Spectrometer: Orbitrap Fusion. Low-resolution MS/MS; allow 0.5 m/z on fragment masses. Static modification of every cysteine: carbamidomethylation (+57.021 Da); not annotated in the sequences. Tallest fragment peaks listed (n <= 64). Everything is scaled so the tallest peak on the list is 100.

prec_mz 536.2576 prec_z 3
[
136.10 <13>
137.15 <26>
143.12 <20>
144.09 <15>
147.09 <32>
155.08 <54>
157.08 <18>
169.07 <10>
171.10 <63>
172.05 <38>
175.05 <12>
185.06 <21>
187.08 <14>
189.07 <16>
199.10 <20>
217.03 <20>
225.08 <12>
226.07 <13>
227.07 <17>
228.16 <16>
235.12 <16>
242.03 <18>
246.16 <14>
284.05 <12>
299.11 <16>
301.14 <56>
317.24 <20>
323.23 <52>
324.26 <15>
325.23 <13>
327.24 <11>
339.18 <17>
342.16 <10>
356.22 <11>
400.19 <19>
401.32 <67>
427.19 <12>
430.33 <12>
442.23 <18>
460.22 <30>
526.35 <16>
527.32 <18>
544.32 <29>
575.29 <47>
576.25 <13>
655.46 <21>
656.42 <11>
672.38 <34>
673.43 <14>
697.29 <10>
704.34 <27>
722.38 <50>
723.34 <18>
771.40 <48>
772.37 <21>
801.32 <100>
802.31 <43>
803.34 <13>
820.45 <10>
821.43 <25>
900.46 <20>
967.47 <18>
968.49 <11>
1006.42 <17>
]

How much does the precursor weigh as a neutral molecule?
Take the m/z, subtract 1.00728, multiply what remains by 3, and you get 1605.751 Da.

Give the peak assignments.
137.15,y1-H2O or b2-H2O
155.08,y1 or b2
226.07,y2
242.03,b3
301.14,b6++
323.23,y3
442.23,y4-H2O
460.22,y4
575.29,y5
576.25,y5 iso1
697.29,b8-H2O
704.34,y6-H2O
722.38,y6
723.34,y6 iso1
821.43,y7
1006.42,y10

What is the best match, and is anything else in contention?
GPSEETGGAVFDHPAK(+8.01) (very strong, 99%)

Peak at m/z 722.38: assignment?
At m/z 722.38 the ion is y6, which denotes the last 6 residues (FDHPAK), charge 1+.

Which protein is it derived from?
Cyclin-T1 (CCNT1, O60563), residues 575 to 590.

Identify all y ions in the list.
y2, y3, y4, y5, y6, y7 and y10.

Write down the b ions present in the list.
b3 and b6.